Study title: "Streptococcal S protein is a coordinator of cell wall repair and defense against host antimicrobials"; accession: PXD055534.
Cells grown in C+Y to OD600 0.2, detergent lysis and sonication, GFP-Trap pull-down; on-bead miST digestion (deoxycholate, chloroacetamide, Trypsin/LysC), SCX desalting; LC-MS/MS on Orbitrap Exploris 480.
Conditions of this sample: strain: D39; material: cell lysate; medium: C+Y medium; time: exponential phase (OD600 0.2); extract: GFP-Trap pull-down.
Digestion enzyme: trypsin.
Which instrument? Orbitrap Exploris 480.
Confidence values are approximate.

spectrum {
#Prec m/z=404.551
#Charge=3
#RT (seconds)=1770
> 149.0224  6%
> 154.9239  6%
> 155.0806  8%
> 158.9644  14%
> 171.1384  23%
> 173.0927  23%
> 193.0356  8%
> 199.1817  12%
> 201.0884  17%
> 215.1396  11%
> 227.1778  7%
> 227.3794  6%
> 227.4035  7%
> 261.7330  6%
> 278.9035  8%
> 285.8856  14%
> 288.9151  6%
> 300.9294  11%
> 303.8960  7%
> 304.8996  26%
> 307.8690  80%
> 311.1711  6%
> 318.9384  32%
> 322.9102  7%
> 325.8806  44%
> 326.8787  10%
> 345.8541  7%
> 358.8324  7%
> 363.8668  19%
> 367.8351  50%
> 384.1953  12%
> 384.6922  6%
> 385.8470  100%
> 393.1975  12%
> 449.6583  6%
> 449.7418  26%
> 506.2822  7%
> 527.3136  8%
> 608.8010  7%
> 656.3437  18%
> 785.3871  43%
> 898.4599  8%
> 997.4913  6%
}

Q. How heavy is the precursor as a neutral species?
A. Take the m/z, subtract 1.00728, multiply what remains by 3, and you get 1210.631 Da.

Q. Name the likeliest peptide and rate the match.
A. AEIIEESHKR
ID confidence: near certain

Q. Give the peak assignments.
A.
173.0927,a2+
201.0884,b2+
384.1953,y6-H2O++
384.6922,y6-NH3++
393.1975,y6++
449.7418,y7++
506.2822,y8++
527.3136,y4+
656.3437,y5+
785.3871,y6+
898.4599,y7+

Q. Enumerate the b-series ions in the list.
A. b2.

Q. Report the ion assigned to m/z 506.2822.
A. You are looking at y8++ at m/z 506.2822, which corresponds to the last 8 residues (IIEESHKR), charge 2+.

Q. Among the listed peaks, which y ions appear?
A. y4, y5, y6, y7 and y8.